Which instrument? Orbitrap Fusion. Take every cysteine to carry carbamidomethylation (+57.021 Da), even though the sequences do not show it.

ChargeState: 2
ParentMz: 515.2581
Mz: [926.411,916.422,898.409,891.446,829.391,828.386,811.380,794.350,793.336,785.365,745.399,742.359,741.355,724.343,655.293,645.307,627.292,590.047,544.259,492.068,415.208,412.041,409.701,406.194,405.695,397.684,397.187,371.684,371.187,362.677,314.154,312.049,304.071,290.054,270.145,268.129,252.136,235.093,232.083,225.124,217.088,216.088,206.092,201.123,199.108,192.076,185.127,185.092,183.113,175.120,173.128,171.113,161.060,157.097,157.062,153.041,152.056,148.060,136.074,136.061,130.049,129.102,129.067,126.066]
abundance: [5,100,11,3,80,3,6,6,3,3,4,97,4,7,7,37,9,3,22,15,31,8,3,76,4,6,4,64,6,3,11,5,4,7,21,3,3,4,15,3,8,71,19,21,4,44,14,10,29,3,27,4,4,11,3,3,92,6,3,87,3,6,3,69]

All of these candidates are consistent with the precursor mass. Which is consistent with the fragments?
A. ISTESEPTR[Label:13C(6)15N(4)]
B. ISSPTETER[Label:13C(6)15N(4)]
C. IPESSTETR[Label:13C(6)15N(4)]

Answer: B, ISSPTETER[Label:13C(6)15N(4)]. The matched b and y ions number 5 for A, 8 for B and 3 for C.

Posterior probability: 99%
Annotation:
| m/z | ion |
|---|---|
| 185.127 | y1 |
| 544.259 | y4 |
| 645.307 | y5 |
| 742.359 | y6 |
| 371.684 | y6 2+ |
| 829.391 | y7 |
| 916.422 | y8 |
| 201.123 | b2 |
| 627.292 | y5-H2O |
| 314.154 | y5-H2O 2+ |
| 724.343 | y6-H2O |
| 362.677 | y6-H2O 2+ |
| 811.380 | y7-H2O |
| 406.194 | y7-H2O 2+ |
| 898.409 | y8-H2O |
| 183.113 | b2-H2O |
| 270.145 | b3-H2O |
| 173.128 | a2 |
| 157.097 | internal SP-CO |
| 171.113 | internal PT-CO |
| 185.092 | internal SP |
| 199.108 | internal PT |